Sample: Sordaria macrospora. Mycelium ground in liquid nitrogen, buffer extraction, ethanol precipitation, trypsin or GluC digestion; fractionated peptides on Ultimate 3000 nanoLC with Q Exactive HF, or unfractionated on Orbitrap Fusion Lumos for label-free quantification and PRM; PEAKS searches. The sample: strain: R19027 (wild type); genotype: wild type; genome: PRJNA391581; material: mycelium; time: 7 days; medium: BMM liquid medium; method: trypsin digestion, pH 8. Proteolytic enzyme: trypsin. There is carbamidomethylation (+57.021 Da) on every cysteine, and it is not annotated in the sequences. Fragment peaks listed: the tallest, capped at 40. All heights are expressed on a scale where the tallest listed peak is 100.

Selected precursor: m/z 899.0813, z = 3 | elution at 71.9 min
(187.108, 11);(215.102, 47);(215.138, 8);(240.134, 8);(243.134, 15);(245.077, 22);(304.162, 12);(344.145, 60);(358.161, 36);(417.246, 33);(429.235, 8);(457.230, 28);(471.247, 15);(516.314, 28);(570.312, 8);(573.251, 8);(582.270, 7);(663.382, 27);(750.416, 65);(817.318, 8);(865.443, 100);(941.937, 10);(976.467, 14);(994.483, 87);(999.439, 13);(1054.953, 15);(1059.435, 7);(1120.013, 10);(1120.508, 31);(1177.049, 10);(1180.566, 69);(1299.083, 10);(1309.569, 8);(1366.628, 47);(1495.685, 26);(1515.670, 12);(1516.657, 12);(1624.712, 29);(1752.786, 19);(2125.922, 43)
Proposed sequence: VDELLEDEKEEGEWEDSFVLER, probability 0.99
Modified residues: none
Error: +1.3 ppm
Matched intensity: 84%
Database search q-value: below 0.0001
Protein: SET domain-containing protein (SMACR_05080, A0A8S8ZRL8)
Measured neutral mass: 2694.222 Da
Residues the ladder does not order: V1-D2, E6-K9, G12-E13, E21-R22
Peaks accounted for: 304.162 [y2] | 417.246 [y3] | 516.314 [y4] | 663.382 [y5] | 750.416 [y6] | 865.443 [y7] | 994.483 [y8] | 1180.566 [y9] | 1366.628 [y11] | 1624.712 [y13] | 2125.922 [y17] | 1120.013 [y18^2+] | 215.102 [b2] | 344.145 [b3] | 457.230 [b4] | 570.312 [b5] | 1515.670 [b13] | 976.467 [y8-18] | 582.270 [y9-17^2+] | 1054.953 [y17-17^2+] | 187.108 [a2] | 429.235 [a4] | 215.138 [internal EL-28] | 243.134 [internal EL] | 245.077 [internal DE] | 358.161 [internal DEL] | 471.247 [internal DELL]